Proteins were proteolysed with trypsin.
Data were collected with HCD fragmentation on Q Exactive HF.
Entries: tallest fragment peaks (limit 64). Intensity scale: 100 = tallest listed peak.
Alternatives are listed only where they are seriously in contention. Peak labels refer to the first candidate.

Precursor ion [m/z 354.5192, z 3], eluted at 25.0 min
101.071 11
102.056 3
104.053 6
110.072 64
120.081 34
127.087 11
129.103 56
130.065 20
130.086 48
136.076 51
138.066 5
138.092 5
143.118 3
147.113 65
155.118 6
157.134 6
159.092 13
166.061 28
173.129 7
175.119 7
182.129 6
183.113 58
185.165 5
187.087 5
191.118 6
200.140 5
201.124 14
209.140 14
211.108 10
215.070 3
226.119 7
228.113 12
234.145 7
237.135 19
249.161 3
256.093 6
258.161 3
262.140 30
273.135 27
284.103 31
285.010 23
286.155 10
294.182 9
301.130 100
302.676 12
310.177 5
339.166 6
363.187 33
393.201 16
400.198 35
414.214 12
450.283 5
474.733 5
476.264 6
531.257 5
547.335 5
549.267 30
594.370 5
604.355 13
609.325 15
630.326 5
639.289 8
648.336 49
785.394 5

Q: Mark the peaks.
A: 147.113 -> y1, 262.140 -> y2, 363.187 -> y3, 549.267 -> y4, 648.336 -> y5, 785.394 -> y6, 393.201 -> y6^2, 474.733 -> y7^2, 414.214 -> b3, 129.103 -> y1-H2O, 130.086 -> y1-NH3, 531.257 -> y4-H2O, 630.326 -> y5-H2O, 249.161 -> a2, 400.198 -> int(YHV), 110.072 -> Imm-H, 136.076 -> Imm-Y, 159.092 -> Imm-W

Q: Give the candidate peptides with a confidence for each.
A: IYHVWTDK, 0.99

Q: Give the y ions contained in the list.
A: y1, y2, y3, y4, y5, y6 and y7.

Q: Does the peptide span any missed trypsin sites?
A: None present.

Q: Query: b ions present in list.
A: b3.